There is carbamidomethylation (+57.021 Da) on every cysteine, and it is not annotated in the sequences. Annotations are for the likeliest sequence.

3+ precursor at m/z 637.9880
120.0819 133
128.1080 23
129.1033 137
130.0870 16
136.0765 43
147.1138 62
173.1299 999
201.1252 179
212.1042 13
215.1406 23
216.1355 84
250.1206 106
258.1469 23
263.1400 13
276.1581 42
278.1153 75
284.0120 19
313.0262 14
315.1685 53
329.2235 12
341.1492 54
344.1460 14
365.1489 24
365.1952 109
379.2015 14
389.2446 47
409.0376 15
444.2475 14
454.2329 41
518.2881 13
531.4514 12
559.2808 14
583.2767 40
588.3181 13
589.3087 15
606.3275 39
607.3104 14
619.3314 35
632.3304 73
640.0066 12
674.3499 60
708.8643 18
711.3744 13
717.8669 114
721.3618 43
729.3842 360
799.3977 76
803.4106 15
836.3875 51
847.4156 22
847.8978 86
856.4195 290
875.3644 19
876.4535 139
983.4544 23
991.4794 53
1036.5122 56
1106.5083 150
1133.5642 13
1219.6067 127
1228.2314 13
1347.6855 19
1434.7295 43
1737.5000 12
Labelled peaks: {"imm(F)": 120.0819, "y1-H2O": 129.1033, "y1-NH3": 130.0870, "imm(Y)": 136.0765, "y1": 147.1138, "a2": 173.1299, "b2": 201.1252, "int PN": 212.1042, "int SK": 216.1355, "int NY-CO": 250.1206, "y2-H2O": 258.1469, "y2": 276.1581, "int NY": 278.1153, "b3": 315.1685, "int SKI": 329.2235, "int PNE": 341.1492, "int IDD": 344.1460, "int NYS": 365.1489, "y6 2+": 365.1952, "int YSK": 379.2015, "y3": 389.2446, "int SKID": 444.2475, "int PNEL": 454.2329, "y4": 518.2881, "int PNELE": 583.2767, "y5": 632.3304, "y11 2+": 674.3499, "y12-H2O 2+": 708.8643, "y6-H2O": 711.3744, "y12 2+": 717.8669, "y6": 729.3842, "y13 2+": 799.3977, "y14-H2O 2+": 847.4156, "y14-NH3 2+": 847.8978, "y14 2+": 856.4195, "y7": 876.4535, "y8": 991.4794, "b9": 1036.5122, "y9": 1106.5083, "y10": 1219.6067, "y11": 1347.6855, "y12": 1434.7295}
Assignment: SINYSKIDDFPNELEK, 99%
PTMs: none | Theoretical neutral mass: 1910.9262 Da | Intensity explained: 90% | Source protein: Lymphoid-specific helicase (HELLS, Q9NRZ9) | Organism: Homo sapiens | Measured neutral mass: 1910.942 Da | Order not shown by the fragments: S1-I2

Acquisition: The analysed material came from Homo sapiens. Digest: trypsin. Fragmentation = HCD.